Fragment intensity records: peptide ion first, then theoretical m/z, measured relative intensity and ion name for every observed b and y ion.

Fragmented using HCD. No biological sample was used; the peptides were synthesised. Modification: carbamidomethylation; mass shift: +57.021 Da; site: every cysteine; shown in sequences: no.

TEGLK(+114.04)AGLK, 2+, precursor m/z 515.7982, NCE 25
800.499; 100 [y7]
231.098; 46 [b2]
630.393; 21 [y5]
400.753; 14 [y7 2+]
147.113; 12 [y1]
388.255; 11 [y4]
288.119; 9 [b3]
743.477; 8 [y6]
884.484; 8 [b8]
317.218; 6 [y3]
465.274; 6 [y8 2+]
401.203; 4 [b4]
643.341; 4 [b5]
929.541; 4 [y8]
714.378; 3 [b6]
372.242; 1 [y6 2+]
771.400; 1 [b7]

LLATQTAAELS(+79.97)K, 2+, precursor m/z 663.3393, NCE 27
227.175; 100 [b2]
1099.503; 61 [y10]
799.360; 30 [y7]
1028.466; 29 [y9]
298.213; 27 [b3]
698.312; 16 [y6]
627.275; 13 [y5]
399.260; 10 [b4]
314.111; 8 [y2]
927.418; 7 [y8]
147.113; 5 [y1]
527.319; 5 [b5]
550.255; 5 [y10 2+]
556.238; 5 [y4]
1212.587; 5 [y11]
427.195; 4 [y3]
514.737; 4 [y9 2+]
628.366; 3 [b6]
899.483; 3 [b9]
464.213; 2 [y8 2+]

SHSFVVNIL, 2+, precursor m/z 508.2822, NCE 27
771.378; 100 [b7]
558.267; 47 [b5]
657.336; 31 [b6]
884.462; 16 [b8]
132.102; 15 [y1]
245.186; 12 [y2]
386.193; 10 [b7 2+]
459.199; 8 [b4]
225.098; 6 [b2]
329.171; 6 [b6 2+]
312.130; 3 [b3]
442.735; 2 [b8 2+]